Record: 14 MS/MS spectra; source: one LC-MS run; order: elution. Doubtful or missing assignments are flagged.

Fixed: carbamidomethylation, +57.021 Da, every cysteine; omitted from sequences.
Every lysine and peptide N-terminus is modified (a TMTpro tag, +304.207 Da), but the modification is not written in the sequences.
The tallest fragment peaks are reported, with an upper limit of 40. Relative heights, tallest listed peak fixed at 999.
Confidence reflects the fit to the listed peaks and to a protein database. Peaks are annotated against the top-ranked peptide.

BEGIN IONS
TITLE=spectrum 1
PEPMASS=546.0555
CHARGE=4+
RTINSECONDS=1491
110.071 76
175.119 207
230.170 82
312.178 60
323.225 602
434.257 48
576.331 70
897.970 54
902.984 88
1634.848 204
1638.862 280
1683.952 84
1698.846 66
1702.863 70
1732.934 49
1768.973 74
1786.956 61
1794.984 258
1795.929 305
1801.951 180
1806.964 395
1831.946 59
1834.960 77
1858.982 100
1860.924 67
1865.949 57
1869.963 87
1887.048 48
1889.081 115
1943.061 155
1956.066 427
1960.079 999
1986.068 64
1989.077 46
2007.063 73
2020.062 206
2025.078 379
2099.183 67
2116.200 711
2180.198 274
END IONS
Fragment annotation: no ion series assigned
Sequence: no peptide assigned

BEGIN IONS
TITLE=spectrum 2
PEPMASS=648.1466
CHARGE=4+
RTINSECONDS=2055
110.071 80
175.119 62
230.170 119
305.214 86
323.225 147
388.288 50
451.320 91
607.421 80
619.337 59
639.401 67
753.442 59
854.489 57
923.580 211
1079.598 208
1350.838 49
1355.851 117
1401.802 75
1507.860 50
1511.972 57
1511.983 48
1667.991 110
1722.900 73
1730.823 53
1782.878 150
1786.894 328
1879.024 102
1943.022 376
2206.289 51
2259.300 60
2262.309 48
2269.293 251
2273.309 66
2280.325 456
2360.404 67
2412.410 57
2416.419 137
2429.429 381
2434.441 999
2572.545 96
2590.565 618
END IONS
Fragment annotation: no ion series assigned
Sequence: no peptide assigned

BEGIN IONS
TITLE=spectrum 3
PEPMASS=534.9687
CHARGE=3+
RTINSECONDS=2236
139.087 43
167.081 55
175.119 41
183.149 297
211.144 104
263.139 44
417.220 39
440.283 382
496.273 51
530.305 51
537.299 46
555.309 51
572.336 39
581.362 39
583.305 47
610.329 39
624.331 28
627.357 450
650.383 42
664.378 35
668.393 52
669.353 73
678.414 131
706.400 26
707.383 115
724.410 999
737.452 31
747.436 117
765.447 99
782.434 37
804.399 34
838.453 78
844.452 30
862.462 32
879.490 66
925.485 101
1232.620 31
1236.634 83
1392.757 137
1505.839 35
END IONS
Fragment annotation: no ion series assigned
Sequence: no reliable match

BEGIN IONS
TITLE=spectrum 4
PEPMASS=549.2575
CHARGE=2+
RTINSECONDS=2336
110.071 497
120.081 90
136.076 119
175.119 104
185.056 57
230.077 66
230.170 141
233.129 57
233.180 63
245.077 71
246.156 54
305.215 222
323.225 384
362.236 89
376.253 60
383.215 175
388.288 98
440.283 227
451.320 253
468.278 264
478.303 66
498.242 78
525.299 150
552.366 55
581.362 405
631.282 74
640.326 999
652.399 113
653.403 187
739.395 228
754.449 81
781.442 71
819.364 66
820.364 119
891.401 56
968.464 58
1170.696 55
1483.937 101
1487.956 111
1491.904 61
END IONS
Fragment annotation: no ion series assigned
Sequence: unidentified

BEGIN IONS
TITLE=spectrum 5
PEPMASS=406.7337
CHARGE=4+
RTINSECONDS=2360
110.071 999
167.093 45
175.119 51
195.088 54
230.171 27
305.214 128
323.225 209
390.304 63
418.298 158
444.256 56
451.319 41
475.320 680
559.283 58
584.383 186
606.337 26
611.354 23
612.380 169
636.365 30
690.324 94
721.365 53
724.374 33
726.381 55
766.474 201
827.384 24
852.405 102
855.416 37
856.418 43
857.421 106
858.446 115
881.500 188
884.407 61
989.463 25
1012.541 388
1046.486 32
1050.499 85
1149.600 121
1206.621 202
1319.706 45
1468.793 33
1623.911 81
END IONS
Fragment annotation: no ion series assigned
Sequence: unknown

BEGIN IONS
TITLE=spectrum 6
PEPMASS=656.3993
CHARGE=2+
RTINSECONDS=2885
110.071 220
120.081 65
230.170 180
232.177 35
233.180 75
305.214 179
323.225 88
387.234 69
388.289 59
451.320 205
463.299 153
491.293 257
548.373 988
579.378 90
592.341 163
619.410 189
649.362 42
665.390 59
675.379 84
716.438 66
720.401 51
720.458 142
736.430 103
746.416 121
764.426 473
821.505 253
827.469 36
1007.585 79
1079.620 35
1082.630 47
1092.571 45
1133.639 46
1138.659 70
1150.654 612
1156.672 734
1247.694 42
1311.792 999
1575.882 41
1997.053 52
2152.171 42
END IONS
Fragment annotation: no ion series assigned
Sequence: not identified

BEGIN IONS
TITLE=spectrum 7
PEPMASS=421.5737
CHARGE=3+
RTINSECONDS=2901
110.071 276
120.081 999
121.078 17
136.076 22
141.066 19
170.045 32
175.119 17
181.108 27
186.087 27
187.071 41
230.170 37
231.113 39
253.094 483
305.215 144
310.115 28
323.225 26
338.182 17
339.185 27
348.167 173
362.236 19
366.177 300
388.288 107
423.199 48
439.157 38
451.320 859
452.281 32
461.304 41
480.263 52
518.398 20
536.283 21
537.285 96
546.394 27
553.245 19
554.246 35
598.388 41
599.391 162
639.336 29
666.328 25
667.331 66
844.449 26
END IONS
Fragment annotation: no ion series assigned
Sequence: unassigned

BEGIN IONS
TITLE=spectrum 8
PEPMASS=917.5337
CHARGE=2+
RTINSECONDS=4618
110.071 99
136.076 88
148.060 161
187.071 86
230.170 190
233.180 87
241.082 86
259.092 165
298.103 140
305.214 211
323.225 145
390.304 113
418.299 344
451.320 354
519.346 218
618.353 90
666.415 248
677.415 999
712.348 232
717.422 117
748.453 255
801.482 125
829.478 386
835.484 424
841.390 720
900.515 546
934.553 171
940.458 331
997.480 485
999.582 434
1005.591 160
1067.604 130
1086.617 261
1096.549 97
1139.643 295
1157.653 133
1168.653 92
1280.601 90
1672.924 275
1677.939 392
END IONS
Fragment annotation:
y1	451.320
y3	677.415
y4	748.453
y5	835.484
y6	934.553
y7	1005.591
y8	1168.653
b1	418.299
b2	519.346
b3	666.415
b4	829.478
b5	900.515
b6	999.582
b7	1086.617
b8	1157.653
b8-H2O	1139.643
a1	390.304
a4	801.482
immonium Y	136.076
whole tag	305.214
Sequence: LTFYAVSAPEK
Est. probability: 99%
Not ruled out: -
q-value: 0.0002

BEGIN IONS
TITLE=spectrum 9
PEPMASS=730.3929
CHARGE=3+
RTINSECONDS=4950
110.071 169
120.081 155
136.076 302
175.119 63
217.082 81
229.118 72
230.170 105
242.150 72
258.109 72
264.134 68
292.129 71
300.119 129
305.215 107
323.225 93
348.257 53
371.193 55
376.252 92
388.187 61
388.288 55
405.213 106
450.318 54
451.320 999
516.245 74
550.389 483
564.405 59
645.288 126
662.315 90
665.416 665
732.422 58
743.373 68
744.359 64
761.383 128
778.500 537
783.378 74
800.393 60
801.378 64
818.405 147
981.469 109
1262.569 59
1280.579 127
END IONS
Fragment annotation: no ion series assigned
Sequence: unassigned

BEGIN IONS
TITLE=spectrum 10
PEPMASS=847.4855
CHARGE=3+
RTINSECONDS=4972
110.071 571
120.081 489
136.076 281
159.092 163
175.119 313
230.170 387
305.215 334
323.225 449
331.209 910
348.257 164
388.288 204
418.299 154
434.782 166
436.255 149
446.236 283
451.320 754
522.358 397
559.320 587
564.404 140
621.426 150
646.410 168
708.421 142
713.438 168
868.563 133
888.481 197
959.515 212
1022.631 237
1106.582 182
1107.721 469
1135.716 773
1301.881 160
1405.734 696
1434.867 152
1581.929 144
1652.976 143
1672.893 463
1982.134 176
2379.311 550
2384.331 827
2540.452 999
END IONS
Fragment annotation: no ion series assigned
Sequence: unknown

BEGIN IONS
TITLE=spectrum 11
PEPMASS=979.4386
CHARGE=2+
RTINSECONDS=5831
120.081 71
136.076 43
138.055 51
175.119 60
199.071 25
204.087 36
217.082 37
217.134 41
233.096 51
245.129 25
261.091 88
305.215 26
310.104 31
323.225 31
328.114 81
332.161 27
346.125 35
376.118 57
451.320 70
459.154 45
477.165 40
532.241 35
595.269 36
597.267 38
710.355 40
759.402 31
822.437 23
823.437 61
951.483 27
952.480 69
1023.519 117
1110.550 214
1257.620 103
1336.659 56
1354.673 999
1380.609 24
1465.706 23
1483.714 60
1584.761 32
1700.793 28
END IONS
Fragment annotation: no ion series assigned
Sequence: no peptide assigned

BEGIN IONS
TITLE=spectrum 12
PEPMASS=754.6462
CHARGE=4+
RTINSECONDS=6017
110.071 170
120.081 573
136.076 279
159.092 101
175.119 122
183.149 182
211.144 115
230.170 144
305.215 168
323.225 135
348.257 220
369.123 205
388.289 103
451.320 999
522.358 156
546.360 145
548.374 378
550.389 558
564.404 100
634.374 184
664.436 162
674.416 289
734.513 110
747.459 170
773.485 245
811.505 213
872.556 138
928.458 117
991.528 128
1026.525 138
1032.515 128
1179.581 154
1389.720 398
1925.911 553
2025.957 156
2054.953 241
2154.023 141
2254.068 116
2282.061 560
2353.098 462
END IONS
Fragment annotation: no ion series assigned
Sequence: unidentified

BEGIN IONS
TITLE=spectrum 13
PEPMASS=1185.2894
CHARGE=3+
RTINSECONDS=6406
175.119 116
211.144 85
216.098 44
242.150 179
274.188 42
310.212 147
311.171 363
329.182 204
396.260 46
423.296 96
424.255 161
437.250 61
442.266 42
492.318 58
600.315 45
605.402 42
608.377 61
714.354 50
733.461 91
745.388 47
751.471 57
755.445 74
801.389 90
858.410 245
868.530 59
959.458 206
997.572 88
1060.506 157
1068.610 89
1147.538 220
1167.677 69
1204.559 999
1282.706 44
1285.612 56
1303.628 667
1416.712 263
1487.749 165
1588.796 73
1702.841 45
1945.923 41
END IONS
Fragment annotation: no ion series assigned
Sequence: no reliable match

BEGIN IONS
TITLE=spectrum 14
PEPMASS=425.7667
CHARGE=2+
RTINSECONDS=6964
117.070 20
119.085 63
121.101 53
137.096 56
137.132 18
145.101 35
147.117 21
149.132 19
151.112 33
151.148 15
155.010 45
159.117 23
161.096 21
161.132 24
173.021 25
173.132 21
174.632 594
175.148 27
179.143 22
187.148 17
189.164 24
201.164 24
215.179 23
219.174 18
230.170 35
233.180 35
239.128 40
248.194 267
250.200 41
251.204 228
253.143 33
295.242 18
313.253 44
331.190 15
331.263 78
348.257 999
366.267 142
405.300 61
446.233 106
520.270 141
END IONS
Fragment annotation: no ion series assigned
Sequence: no peptide assigned

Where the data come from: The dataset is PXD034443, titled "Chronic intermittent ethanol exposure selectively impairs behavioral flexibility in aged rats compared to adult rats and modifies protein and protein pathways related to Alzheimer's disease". The sample was obtained from Rattus norvegicus. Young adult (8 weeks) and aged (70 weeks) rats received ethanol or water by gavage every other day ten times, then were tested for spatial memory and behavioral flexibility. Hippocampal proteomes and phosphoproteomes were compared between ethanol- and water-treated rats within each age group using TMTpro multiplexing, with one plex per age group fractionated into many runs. The sample: material: hippocampus; time: young adult (8 weeks old at start); tmt mix: ethanol gavage and water gavage rats; fraction: 16. The peptides come from proteins digested with trypsin. Spectra from Q Exactive HF.